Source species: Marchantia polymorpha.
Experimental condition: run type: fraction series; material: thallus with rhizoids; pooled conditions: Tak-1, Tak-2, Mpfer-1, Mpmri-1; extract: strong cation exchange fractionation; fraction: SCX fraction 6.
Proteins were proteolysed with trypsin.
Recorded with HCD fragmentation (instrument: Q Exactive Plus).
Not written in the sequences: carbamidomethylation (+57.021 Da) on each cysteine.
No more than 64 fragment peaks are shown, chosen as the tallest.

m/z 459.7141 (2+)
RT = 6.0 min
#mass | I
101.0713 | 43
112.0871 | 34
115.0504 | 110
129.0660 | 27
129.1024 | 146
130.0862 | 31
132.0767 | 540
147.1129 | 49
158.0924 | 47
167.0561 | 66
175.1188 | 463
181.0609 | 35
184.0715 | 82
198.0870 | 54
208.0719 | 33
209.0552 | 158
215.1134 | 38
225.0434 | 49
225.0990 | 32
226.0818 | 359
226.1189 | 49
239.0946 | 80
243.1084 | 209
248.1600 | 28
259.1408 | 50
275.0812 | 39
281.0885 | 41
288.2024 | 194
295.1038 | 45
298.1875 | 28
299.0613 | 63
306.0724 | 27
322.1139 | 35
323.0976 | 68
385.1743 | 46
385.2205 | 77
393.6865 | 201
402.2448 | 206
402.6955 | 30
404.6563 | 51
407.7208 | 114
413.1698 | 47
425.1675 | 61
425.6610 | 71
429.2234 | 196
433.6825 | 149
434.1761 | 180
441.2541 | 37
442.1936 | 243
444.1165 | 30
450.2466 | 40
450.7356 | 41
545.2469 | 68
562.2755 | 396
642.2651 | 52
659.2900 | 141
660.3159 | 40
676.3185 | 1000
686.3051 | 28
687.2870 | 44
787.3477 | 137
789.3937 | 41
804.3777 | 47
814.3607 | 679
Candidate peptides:
#1 NQNCNLR (99%)
Modified residues: only the fixed ones; Elemental formula: C34H59N15O13S; Monoisotopic mass: 917.4137 Da; Cleavages seen: 6 of 6; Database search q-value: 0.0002; Organism: Marchantia polymorpha; Neutral mass: 917.414 Da; Stretches of unproven order: none
Explained peaks: y1 175.1188; y2 288.2024; y3 402.2448; y4 562.2755; y5 676.3185; y6 804.3777; y6^2 402.6955; b2 243.1084; y1-NH3 158.0924; y3-NH3 385.2205; y4-NH3 545.2469; y5-NH3 659.2900; y6-NH3 787.3477; b2-H2O 225.0990; b2-NH3 226.0818; a2 215.1134; int(NC) 275.0812; immonium Q 101.0713; immonium R-NH3 112.0871